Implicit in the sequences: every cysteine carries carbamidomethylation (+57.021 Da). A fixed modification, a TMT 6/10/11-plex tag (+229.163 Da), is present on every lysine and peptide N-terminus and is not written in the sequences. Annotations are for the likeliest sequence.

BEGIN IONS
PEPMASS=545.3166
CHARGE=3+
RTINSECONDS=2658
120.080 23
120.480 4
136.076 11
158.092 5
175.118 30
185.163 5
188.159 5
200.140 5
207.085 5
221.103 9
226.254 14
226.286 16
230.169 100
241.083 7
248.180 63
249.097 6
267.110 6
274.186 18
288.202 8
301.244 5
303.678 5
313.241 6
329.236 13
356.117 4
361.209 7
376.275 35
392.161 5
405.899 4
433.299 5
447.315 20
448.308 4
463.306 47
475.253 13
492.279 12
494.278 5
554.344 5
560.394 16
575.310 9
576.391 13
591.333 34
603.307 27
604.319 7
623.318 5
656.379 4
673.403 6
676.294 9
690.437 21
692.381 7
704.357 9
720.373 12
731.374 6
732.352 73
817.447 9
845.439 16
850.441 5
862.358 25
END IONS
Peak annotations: 230.17 [intact tag] | 361.21 [b1] | 376.28 [y1] | 463.31 [y2] | 475.25 [b2] | 575.31 [a3] | 576.39 [y3] | 603.31 [b3] | 673.40 [y4-17] | 690.44 [y4] | 704.36 [a4] | 732.35 [b4] | 817.45 [a5] | 845.44 [b5]
Proposed peptides: {"MNQEIVNLSK": "99%"}
Formula: C65[13C]8H126N16[15N]2O21S
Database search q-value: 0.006
Stretches of unproven order: none

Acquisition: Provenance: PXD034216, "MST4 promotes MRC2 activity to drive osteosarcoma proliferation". The biological material was derived from Homo sapiens. Conditions of this sample: strain: SaOS-2; material: osteosarcoma cells; tmt mix: MST4 overexpression and empty vector control, three replicates each. The sample was digested using trypsin. The peptide ions were fragmented by HCD; the mass spectrometer was Orbitrap Fusion.